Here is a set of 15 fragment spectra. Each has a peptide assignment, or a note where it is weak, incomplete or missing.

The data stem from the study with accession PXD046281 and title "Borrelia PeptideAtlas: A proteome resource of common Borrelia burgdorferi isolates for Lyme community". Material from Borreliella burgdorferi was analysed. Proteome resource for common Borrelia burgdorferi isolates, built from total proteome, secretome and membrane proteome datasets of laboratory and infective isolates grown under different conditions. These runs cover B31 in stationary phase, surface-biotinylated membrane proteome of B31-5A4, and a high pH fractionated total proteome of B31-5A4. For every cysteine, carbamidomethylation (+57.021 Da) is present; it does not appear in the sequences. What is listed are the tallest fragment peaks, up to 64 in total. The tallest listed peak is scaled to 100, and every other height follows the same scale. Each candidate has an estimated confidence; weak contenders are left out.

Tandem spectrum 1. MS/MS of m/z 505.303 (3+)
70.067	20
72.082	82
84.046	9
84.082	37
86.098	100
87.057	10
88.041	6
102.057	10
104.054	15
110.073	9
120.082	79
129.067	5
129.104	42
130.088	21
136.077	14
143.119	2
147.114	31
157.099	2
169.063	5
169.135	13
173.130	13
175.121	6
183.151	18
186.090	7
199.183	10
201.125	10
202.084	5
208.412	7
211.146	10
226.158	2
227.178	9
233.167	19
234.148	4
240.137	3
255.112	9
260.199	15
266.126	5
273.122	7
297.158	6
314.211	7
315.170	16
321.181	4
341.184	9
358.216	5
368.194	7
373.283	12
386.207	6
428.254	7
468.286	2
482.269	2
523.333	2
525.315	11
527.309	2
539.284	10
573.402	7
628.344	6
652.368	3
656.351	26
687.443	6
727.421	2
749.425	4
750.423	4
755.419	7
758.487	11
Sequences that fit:
- GKEIIN(+0.98)GEVSIILK	almost certain, 98%
PTMs: deamidation on N6
Neutral mass: 1512.887 Da
Explained peaks: 72.082 [imm(V)], 84.046 [imm(E-H2O)], 84.082 [imm(K-NH3)], 86.098 [imm(L/I)], 102.057 [imm(E)], 129.104 [y1-H2O], 130.088 [y1-NH3], 147.114 [y1], 260.199 [y2], 297.158 [b3-H2O], 314.211 [int SII], 315.170 [b3], 373.283 [y3], 428.254 [b4], 523.333 [b5-H2O], 573.402 [y5]

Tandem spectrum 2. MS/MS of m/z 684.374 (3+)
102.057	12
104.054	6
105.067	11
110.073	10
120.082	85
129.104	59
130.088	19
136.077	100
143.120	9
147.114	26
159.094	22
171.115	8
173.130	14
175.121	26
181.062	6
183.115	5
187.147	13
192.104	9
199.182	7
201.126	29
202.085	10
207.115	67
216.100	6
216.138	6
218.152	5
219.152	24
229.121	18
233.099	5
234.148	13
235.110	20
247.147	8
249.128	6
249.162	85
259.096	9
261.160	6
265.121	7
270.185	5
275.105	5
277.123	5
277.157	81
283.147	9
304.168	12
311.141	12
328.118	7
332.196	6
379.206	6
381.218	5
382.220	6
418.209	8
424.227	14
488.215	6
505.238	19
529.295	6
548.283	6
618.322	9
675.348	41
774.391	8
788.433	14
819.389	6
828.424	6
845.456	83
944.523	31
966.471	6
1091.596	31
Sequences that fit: no peptide assigned
Neutral mass: 2050.100 Da

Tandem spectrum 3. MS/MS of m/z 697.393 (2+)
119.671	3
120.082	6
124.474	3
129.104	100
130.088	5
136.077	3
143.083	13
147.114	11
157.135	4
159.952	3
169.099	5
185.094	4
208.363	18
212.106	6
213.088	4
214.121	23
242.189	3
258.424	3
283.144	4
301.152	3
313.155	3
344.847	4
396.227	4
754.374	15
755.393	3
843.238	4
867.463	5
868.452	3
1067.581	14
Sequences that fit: no peptide assigned
Neutral mass: 1392.771 Da

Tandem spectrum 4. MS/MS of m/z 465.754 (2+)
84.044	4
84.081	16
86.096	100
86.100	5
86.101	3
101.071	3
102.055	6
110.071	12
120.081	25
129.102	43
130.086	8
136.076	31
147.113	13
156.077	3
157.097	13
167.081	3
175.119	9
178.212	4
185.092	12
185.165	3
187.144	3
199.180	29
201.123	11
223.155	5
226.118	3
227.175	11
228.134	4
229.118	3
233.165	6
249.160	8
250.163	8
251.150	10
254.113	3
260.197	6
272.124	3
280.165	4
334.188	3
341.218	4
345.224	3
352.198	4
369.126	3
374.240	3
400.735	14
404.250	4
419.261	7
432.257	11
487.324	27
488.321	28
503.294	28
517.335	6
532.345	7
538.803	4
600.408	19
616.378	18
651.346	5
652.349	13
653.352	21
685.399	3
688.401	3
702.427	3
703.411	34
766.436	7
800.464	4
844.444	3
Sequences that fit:
- (+42.01)-SPSLASGIR isolated at M+1	highly likely, 90%
PTMs: acetylation on the N-terminus
Neutral mass: 929.493 Da (M+1 peak)
Explained peaks: 86.096 [imm(L/I)], 102.055 [a1], 175.119 [y1], 345.224 [y3], 400.735 [y8^2], 432.257 [y4], 503.294 [y5], 616.378 [y6], 685.399 [y7-H2O], 703.411 [y7], 800.464 [y8]

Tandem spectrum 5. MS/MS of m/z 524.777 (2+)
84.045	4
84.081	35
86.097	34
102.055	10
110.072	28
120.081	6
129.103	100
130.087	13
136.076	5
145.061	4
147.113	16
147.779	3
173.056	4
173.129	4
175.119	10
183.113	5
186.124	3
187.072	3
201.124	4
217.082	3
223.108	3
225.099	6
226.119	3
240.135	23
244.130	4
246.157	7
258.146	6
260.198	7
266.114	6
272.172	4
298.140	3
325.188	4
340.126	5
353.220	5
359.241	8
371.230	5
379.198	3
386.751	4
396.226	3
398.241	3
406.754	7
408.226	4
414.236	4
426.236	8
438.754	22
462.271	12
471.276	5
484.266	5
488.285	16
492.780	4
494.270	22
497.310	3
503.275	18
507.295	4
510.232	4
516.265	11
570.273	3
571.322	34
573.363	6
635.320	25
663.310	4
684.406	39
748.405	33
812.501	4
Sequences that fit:
- (+42.01)-EKLM(+15.99)EIAR isolated at M+1	highly likely, 90%
PTMs: acetylation on the N-terminus and oxidation on M4
Neutral mass: 1047.539 Da (M+1 peak)
Explained peaks: 84.045 [imm(E-H2O)], 84.081 [imm(K-NH3)], 86.097 [imm(L/I)], 102.055 [imm(E)], 175.119 [y1], 246.157 [y2], 359.241 [y3], 406.754 [y7-CH4SO^2], 438.754 [y7^2], 488.285 [y4], 571.322 [y5-CH4SO], 635.320 [y5], 684.406 [y6-CH4SO], 748.405 [y6], 812.501 [y7-CH4SO]

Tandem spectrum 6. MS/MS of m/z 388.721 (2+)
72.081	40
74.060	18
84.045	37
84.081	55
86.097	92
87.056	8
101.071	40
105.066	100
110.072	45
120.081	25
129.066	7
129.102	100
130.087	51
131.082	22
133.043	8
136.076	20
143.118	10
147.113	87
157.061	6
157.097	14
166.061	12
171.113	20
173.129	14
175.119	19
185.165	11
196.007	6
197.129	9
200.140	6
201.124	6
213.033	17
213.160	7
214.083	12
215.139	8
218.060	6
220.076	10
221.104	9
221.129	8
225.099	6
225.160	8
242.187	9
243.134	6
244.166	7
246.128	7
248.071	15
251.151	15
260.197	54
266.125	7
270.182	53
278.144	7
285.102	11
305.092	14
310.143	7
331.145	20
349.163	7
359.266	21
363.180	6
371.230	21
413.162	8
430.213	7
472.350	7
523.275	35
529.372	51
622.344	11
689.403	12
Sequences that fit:
- SCGIVLK	almost certain, 99%
PTMs: only the fixed ones
Neutral mass: 775.427 Da
Explained peaks: 72.081 [imm(V)], 84.081 [imm(K-NH3)], 86.097 [imm(L/I)], 129.102 [y1-H2O], 130.087 [y1-NH3], 133.043 [imm(C(cam))], 147.113 [y1], 220.076 [a2], 242.187 [y2-H2O], 248.071 [b2], 260.197 [y2], 270.182 [int GIV], 305.092 [b3], 331.145 [int CGI], 359.266 [y3], 430.213 [int CGIV], 472.350 [y4], 529.372 [y5], 689.403 [y6]

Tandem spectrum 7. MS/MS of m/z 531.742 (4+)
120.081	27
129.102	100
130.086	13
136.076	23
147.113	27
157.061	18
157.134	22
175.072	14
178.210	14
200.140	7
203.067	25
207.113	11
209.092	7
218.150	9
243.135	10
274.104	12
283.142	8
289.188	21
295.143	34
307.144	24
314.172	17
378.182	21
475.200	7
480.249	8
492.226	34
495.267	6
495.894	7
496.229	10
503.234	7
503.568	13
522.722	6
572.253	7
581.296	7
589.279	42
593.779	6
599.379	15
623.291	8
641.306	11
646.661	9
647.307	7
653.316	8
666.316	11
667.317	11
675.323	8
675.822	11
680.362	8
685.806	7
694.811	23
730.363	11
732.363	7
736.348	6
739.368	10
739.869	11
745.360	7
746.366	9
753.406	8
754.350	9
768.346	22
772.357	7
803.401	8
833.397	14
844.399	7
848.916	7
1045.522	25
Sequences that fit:
- SDAYKNAEHKEDFPNACK	almost certain, 99%
PTMs: only the fixed ones
Neutral mass: 2122.939 Da
Explained peaks: 120.081 [imm(F)], 129.102 [y1-H2O], 130.086 [y1-NH3], 136.076 [imm(Y)], 147.113 [y1], 175.072 [a2], 203.067 [b2], 274.104 [b3], 283.142 [int PNA], 295.143 [y5^2], 307.144 [y2], 378.182 [y3], 475.200 [y4-NH3], 492.226 [y4], 572.253 [y5-NH3], 589.279 [y5], 623.291 [y10^2], 641.306 [y16^3], 685.806 [b12-H2O^2], 694.811 [b12^2], 736.348 [y6], 768.346 [b13^2], 844.399 [y14^2]

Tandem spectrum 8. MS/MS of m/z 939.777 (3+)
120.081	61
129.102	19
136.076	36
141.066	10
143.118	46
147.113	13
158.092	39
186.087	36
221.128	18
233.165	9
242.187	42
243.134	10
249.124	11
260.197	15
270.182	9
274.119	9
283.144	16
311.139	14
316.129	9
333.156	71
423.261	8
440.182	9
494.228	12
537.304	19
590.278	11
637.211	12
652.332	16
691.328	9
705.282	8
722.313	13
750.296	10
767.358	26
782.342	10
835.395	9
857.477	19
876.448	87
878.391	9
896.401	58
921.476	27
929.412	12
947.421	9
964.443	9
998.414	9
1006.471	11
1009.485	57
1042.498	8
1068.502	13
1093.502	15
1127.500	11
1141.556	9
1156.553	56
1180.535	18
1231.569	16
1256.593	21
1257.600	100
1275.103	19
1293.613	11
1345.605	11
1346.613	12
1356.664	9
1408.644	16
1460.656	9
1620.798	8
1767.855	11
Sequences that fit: no peptide assigned
Neutral mass: 2816.309 Da

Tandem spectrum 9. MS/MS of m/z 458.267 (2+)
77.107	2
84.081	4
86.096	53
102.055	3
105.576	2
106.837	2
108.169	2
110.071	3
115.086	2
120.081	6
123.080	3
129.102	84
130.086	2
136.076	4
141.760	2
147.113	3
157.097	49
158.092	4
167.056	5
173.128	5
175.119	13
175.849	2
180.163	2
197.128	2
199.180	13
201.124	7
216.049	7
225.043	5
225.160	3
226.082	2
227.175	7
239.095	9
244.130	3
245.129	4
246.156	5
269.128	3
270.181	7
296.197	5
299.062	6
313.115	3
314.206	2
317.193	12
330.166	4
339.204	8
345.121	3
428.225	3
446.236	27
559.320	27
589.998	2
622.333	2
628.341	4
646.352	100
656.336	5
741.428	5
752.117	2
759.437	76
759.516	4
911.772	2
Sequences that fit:
- (+42.01)-ILSLEAAR isolated at M+1	highly likely, 90%
PTMs: acetylation on the N-terminus
Neutral mass: 914.519 Da (M+1 peak)
Explained peaks: 86.096 [imm(L/I)], 102.055 [imm(E)], 158.092 [y1-NH3], 173.128 [int LS-CO], 175.119 [y1], 201.124 [int LS], 246.156 [y2], 296.197 [int LSL-H2O], 314.206 [int LSL], 317.193 [y3], 330.166 [int SLE], 428.225 [y4-H2O], 446.236 [y4], 559.320 [y5], 628.341 [y6-H2O], 646.352 [y6], 741.428 [y7-H2O], 759.437 [y7]

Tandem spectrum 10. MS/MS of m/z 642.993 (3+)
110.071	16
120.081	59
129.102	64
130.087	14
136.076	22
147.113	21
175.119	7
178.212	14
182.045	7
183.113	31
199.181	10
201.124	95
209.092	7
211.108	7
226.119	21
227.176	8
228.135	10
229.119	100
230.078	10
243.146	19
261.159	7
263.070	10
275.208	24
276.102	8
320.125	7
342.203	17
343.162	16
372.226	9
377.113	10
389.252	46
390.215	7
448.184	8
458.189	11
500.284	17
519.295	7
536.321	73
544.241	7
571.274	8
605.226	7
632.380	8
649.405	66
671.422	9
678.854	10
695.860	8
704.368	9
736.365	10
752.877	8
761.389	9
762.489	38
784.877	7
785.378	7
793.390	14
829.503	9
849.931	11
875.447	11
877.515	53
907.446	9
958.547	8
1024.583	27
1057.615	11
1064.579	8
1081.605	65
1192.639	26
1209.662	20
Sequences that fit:
- IDLNDM(+15.99)QGFDILFNKK	almost certain, 99%
PTMs: oxidation on M6
Neutral mass: 1925.957 Da
Explained peaks: 120.081 [imm(F)], 129.102 [y1-H2O], 130.087 [y1-NH3], 147.113 [y1], 199.181 [int IL-CO], 201.124 [a2], 211.108 [b2-H2O], 227.176 [int IL], 228.135 [int LN], 229.119 [b2], 230.078 [int ND], 243.146 [int NK], 261.159 [int LF], 263.070 [int DM(+15.99)], 275.208 [y2], 276.102 [int M(+15.99)Q], 320.125 [int GFD], 342.203 [b3], 343.162 [int DLN], 372.226 [y3-NH3], 377.113 [int NDM(+15.99)], 389.252 [y3], 390.215 [int FNK], 448.184 [int QGFD], 458.189 [int DLND], 519.295 [y4-NH3], 536.321 [y4], 571.274 [b5], 632.380 [y5-NH3], 649.405 [y5], 678.854 [y11^2], 704.368 [y12-CH4SO^2], 736.365 [y12^2], 761.389 [y13-CH4SO^2], 762.489 [y6], 784.877 [y13-NH3^2], 785.378 [y13-NH3^2 iso1], 793.390 [y13^2], 849.931 [y14^2], 875.447 [y15-CH4SO^2], 877.515 [y7], 907.446 [y15^2], 1024.583 [y8], 1064.579 [y9-NH3], 1081.605 [y9], 1192.639 [y10-NH3], 1209.662 [y10]

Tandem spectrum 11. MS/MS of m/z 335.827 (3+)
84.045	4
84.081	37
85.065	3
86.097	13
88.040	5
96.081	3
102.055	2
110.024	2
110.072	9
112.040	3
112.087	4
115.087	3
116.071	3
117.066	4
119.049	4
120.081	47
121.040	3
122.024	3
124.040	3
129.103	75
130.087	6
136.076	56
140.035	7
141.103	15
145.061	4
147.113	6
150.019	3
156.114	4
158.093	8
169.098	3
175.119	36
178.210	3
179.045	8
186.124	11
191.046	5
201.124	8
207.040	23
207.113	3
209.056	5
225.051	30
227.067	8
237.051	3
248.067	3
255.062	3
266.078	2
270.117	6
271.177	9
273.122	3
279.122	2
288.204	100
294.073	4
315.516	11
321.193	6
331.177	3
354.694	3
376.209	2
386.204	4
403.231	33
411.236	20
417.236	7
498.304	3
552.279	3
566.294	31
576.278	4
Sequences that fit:
- FYEYN(+0.98)IR	almost certain, 99%
PTMs: deamidation on N5
Neutral mass: 1004.459 Da
Explained peaks: 84.045 [imm(E-H2O)], 86.097 [imm(L/I)], 102.055 [imm(E)], 112.087 [imm(R-NH3)], 120.081 [imm(F)], 136.076 [imm(Y)], 158.093 [y1-NH3], 175.119 [y1], 271.177 [y2-NH3], 288.204 [y2], 386.204 [y3-NH3], 403.231 [y3], 566.294 [y4]

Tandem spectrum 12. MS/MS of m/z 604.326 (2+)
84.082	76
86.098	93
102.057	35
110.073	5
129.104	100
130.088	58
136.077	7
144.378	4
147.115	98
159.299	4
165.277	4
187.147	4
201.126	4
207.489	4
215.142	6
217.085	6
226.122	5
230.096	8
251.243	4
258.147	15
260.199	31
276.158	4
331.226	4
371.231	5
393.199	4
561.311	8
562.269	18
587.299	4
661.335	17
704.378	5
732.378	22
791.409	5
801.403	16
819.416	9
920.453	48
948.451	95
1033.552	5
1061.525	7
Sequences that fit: not identified
Neutral mass: 1206.637 Da

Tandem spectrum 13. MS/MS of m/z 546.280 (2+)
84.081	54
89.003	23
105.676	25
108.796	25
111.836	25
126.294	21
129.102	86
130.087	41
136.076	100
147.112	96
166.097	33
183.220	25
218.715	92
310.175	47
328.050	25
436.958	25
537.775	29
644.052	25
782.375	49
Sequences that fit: unidentified
Neutral mass: 1090.545 Da

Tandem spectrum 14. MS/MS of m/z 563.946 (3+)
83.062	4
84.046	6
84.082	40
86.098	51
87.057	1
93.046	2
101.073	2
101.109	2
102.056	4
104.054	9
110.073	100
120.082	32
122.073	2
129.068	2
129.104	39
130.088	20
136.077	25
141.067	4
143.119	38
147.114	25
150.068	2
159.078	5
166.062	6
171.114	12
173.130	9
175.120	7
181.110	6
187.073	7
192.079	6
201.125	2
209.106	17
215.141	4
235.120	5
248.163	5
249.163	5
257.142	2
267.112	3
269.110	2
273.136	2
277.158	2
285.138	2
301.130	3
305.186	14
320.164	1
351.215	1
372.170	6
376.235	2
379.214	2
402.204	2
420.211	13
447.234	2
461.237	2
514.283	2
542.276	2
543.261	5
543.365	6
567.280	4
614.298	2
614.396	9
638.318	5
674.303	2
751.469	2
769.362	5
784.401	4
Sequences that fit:
- GIAHYLEHMAFN(+0.98)GTK	almost certain, 99%
PTMs: deamidation on N12
Neutral mass: 1688.816 Da
Explained peaks: 84.046 [imm(E-H2O)], 84.082 [imm(K-NH3)], 86.098 [imm(L/I)], 101.109 [imm(K)], 102.056 [imm(E)], 104.054 [imm(M)], 110.073 [imm(H)], 120.082 [imm(F)], 129.104 [y1-H2O], 130.088 [y1-NH3], 136.077 [imm(Y)], 141.067 [int GT-H2O], 143.119 [a2], 147.114 [y1], 159.078 [int GT], 171.114 [b2], 181.110 [int AH-CO], 209.106 [int AH], 248.163 [y2], 249.163 [int YL-CO], 267.112 [int EH], 269.110 [int HM], 273.136 [int HY-CO], 277.158 [int YL], 301.130 [int HY], 305.186 [y3], 351.215 [a4], 372.170 [int AHY], 379.214 [b4], 402.204 [y4-H2O], 420.211 [y4], 461.237 [b8^2], 514.283 [a5], 542.276 [b5], 543.261 [int HYLE], 567.280 [y5], 638.318 [y6], 769.362 [y7], 784.401 [b7]

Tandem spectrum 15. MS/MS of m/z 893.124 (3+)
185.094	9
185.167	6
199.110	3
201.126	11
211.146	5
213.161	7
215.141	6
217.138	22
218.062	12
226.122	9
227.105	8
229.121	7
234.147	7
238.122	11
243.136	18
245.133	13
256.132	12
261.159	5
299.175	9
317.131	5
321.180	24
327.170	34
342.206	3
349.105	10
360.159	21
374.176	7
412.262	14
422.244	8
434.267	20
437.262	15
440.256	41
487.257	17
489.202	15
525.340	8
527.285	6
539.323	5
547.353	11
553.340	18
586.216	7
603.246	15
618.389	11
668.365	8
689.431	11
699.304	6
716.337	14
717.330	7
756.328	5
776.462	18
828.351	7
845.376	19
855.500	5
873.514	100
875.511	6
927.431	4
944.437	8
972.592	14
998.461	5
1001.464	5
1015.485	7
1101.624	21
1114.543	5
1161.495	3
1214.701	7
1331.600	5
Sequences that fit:
- GLPFDENLEVGCMIEVPSAALISSK isolated at M+1	almost certain, 99%
PTMs: only the fixed ones
Neutral mass: 2676.350 Da (M+1 peak)
Explained peaks: 234.147 [y2], 238.122 [int PSA-H2O], 256.132 [int PSA], 317.131 [int VGC], 321.180 [y3], 327.170 [int PSAA], 342.206 [int LEV], 349.105 [int GCM], 360.159 [int PFD], 374.176 [int MIE], 434.267 [y4], 437.262 [y9^2], 440.256 [int PSAAL], 489.202 [int PFDE], 547.353 [y5], 553.340 [int PSAALI], 603.246 [int PFDEN], 618.389 [y6], 689.431 [y7], 716.337 [int PFDENL], 717.330 [int PFDENL iso1], 756.328 [b7-NH3], 776.462 [y8], 855.500 [y9-H2O], 873.514 [y9], 972.592 [y10], 998.461 [b9-NH3], 1015.485 [b9], 1101.624 [y11], 1114.543 [b10], 1214.701 [y12], 1331.600 [b12]